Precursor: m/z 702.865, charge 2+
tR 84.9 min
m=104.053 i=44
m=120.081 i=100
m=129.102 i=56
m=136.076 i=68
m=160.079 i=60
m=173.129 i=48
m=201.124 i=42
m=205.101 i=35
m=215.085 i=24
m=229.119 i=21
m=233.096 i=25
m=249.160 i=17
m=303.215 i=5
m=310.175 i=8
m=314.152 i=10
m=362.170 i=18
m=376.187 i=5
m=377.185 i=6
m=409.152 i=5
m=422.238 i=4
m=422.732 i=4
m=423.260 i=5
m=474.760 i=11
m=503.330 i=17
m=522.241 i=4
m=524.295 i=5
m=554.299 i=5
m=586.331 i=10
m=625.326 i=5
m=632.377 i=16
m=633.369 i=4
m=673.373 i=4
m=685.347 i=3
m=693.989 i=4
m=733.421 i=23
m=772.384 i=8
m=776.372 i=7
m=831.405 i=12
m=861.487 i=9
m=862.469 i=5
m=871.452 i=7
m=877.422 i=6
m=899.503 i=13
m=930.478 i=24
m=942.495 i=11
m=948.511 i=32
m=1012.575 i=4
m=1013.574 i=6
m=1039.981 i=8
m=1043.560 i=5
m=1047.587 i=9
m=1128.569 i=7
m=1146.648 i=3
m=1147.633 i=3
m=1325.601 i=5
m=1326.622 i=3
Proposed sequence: VDFLVNYMLYK
Probability: 0.99
Modifications: none; Chemical formula: C68H101N13O17S; Calculated mass: 1403.7159 Da; Explained intensity: 40%; Cleavages seen: 6 of 10; Taxon: Mus musculus; Precursor neutral mass: 1403.715 Da
Matched peaks: y2 310.175, y3 423.260, y4 554.299, y6 831.405, y7 930.478, y8 1043.560, b3 362.170, y1-H2O 129.102, int. DFL 376.187, int. NYM 409.152, int. NYML 522.241, immonium M 104.053, immonium F 120.081, immonium Y 136.076

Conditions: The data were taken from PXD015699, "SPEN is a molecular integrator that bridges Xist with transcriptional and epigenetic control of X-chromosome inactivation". The sample comes from Mus musculus. Proteolytic enzyme: trypsin. Setup: Q Exactive HF-X, HCD.